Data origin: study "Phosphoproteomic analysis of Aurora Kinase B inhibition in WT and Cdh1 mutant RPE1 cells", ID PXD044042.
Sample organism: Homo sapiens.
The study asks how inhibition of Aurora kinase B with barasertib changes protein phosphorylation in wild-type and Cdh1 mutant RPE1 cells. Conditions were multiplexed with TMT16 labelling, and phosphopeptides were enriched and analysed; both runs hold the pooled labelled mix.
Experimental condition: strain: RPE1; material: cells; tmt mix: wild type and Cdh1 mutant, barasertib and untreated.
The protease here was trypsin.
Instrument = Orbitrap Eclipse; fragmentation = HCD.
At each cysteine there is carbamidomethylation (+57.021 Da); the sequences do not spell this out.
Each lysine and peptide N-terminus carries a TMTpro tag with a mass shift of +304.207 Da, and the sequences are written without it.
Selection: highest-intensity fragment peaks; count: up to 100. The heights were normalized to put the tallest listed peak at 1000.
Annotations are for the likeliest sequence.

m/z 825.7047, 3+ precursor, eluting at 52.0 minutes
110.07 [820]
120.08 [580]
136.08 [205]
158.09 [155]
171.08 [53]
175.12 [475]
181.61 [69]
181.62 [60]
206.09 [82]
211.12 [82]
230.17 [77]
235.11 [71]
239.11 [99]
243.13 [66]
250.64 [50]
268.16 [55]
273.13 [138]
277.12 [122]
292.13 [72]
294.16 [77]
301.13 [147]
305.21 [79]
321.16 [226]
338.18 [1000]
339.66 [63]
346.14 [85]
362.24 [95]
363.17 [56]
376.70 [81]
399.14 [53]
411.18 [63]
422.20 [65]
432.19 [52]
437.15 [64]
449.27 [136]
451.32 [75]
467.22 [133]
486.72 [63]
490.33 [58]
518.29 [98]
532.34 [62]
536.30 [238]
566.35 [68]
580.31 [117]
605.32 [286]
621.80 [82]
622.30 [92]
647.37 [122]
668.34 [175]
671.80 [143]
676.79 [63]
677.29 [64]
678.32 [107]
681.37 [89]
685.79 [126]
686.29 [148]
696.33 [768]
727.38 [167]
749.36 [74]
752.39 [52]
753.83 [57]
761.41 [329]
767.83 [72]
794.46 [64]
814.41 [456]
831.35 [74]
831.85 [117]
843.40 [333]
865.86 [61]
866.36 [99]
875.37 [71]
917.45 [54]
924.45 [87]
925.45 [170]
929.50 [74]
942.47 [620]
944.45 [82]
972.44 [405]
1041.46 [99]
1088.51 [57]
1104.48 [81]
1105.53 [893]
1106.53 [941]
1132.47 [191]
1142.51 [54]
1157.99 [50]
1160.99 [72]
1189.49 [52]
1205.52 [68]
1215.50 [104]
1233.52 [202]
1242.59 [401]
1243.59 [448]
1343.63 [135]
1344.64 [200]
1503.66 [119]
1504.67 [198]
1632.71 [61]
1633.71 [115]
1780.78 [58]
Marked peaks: imm(H) (110.07), imm(F) (120.08), imm(Y) (136.08), y1-NH3+ (158.09), y1+ (175.12), int(TH-CO) (211.12), int(SF) (235.11), int(TH) (239.11), int(LE) (243.13), int(HY-CO) (273.13), int(FE) (277.12), int(YQ) (292.13), int(HY) (301.13), cleaved tag (305.21), y2-NH3+ (321.16), y2+ (338.18), b1+ (362.24), int(QSF) (363.17), int(CTH) (399.14), int(CFE) (437.15), b2+ (449.27), y3+ (467.22), b3-H2O+ (518.29), b3+ (536.30), y4+ (580.31), y9++ (621.80), y9++ M+1 (622.30), a4+ (668.34), b9-H2O++ (676.79), b9-H2O++ M+1 (677.29), b4-H2O+ (678.32), b9++ (685.79), b9++ M+1 (686.29), b4+ (696.33), y5+ (727.38), y6+ (814.41), b11++ (831.35), b11++ M+1 (831.85), b5+ (843.40), b12-H2O++ (865.86), b12-H2O++ M+1 (866.36), y7-H2O+ (924.45), y7-NH3+ (925.45), y7+ (942.47), b6+ (972.44), y8-NH3+ (1088.51), a7+ (1104.48), y8+ (1105.53), y8+ M+1 (1106.53), b7+ (1132.47), a8+ (1205.52), b8-H2O+ (1215.50), b8+ (1233.52), y9+ (1242.59), y9+ M+1 (1243.59), y10+ (1343.63), y10+ M+1 (1344.64), y11+ (1503.66), y11+ M+1 (1504.67), y12+ (1632.71), y12+ M+1 (1633.71)
Putative IDs:
1) GSSCFECTHYQSFLEYR, probability 99%
Mods: only the fixed ones
Bonds covered: 16 of 16
Protein match: Catechol O-methyltransferase (COMT, P21964)
Location: 235-251
Order not shown by the fragments: none